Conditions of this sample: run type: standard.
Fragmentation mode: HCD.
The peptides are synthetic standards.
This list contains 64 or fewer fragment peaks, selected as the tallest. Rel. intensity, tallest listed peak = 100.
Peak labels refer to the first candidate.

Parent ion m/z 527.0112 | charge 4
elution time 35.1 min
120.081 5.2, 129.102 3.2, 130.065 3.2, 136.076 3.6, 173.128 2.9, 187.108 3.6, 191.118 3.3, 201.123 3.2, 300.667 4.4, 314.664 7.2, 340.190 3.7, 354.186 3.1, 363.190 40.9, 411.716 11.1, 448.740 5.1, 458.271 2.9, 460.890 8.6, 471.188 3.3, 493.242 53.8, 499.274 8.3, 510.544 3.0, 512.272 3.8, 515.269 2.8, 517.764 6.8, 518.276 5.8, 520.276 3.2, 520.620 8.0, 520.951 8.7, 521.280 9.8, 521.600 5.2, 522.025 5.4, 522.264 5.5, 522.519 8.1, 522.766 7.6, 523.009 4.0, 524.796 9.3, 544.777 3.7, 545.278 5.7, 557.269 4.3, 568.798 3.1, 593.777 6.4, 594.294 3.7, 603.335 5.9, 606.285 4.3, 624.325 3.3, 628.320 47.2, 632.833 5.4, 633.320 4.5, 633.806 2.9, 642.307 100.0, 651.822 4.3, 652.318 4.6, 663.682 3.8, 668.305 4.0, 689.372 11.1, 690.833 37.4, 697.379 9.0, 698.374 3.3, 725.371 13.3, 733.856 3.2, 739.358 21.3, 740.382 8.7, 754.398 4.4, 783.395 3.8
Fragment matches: b2-NH3²⁺ (120.081) | y1-H2O (129.102) | int IS-CO (173.128) | int IS (201.123) | b5²⁺ (314.664) | b6-H2O²⁺ (354.186) | b6²⁺ (363.190) | b7²⁺ (411.716) | y13³⁺ (460.890) | y14³⁺ (493.242) | b4 (499.274) | y5 (557.269) | y11²⁺ (593.777) | b11-NH3²⁺ (594.294) | b5 (628.320) | y12²⁺ (642.307) | y13²⁺ (690.833) | a6 (697.379) | b6 (725.371) | y14²⁺ (739.358)
Leading candidate: VRGWEPPPGLDC[Carbamidomethyl]AISEGHK
Reliability: fairly confident, 90%
Other possibilities: none close
Elemental formula: C92H141N27O28S; Calculated monoisotopic mass: 2104.0160 Da; Neutral mass: 2104.016 Da; Order not shown by the fragments: V1-W4, G9-I14, S15-K19